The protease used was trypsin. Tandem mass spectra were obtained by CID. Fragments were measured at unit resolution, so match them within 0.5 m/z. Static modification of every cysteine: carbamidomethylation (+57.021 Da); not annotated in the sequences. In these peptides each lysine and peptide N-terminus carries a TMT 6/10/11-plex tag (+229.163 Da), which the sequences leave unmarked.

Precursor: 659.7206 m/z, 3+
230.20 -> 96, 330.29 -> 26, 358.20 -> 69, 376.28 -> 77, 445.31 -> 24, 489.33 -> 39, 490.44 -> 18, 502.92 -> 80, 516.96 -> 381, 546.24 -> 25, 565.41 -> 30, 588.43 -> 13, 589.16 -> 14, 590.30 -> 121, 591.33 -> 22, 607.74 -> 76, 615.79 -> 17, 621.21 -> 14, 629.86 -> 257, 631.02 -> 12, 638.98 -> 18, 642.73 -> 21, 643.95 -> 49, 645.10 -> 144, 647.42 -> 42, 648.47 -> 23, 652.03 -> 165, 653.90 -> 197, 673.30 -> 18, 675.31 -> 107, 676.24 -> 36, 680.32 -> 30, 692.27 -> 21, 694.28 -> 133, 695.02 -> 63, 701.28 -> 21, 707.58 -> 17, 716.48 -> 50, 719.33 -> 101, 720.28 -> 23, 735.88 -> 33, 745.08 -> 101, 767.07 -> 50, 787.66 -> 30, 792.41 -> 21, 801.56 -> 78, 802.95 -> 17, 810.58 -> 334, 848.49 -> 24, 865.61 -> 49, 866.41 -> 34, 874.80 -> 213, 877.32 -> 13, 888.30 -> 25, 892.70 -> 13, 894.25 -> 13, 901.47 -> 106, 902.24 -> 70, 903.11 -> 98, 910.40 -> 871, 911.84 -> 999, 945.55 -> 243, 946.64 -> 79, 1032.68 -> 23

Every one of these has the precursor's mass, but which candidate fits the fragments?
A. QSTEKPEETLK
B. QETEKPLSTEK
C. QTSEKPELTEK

A; QSTEKPEETLK.

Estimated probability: 0.99
Annotation: a(1) = 330.29, y(1) = 376.28, b(2) = 445.31, y(2) = 489.33, b(5)++ = 516.96, b(3) = 546.24, b(6)++ = 565.41, y(3) = 590.30, y(3) M+1 = 591.33, b(7)++ = 629.86, y(7)++ = 652.03, precursor-H2O+++ = 653.90, b(4) = 675.31, b(4) M+1 = 676.24, b(8)++ = 694.28, y(8)++ = 716.48, y(4) = 719.33, y(4) M+1 = 720.28, b(9)-H2O++ = 735.88, b(9)++ = 745.08, y(9)++ = 767.07, y(10)++ = 810.58, y(5) = 848.49, y(6) = 945.55, y(6) M+1 = 946.64, b(5) = 1032.68